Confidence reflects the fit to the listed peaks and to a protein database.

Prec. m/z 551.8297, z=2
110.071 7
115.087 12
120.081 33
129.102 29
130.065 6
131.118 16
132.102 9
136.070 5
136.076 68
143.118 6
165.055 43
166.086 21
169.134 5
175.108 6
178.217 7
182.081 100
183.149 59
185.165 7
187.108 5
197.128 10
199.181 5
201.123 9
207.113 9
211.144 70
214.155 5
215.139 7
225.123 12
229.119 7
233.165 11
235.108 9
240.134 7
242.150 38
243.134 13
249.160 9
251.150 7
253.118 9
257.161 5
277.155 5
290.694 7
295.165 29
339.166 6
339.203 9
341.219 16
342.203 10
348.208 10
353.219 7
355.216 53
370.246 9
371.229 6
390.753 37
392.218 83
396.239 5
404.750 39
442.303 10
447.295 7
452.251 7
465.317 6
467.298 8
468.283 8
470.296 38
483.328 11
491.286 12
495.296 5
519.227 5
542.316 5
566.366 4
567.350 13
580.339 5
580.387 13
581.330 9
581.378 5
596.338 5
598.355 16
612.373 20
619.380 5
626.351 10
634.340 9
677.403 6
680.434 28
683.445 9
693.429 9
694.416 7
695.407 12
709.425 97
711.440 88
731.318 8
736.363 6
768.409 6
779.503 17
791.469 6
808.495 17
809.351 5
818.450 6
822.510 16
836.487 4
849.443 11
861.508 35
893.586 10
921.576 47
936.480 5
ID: LQKIEVPLY (99%)
Mods: none; Monoisotopic mass: 1101.6434 Da; Mass error: +1.3 ppm; Intensity explained: 44%; Bond coverage: 7 of 8; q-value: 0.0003; Taxon: Homo sapiens
Fragment assignments:
m/z 182.081: y1
m/z 711.440: b6
m/z 392.218: y3
m/z 136.076: immonium Y
m/z 921.576: b8
m/z 404.750: b7(2+)
m/z 470.296: KIEV internal
m/z 242.150: b2
m/z 861.508: y7
m/z 295.165: y2
m/z 612.373: b5
m/z 808.495: b7
m/z 491.286: y4
m/z 225.123: b2-NH3
m/z 233.165: b4-H2O(2+)
m/z 483.328: b4
m/z 893.586: a8
m/z 342.203: IEV internal
m/z 693.429: b6-H2O
m/z 683.445: a6
m/z 370.246: b3
m/z 694.416: b6-NH3
m/z 353.219: b3-NH3
m/z 465.317: b4-H2O
m/z 791.469: b7-NH3
m/z 371.229: KIE internal
m/z 277.155: y2-H2O
m/z 214.155: a2
m/z 396.239: b7-NH3(2+)

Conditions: Organism(s): Homo sapiens. Sample details: extract: HLA-I bound peptides (immunoprecipitation). Proteolytic digestion was not part of the sample preparation. Tandem mass spectra were obtained on Orbitrap Fusion Lumos by means of HCD fragmentation.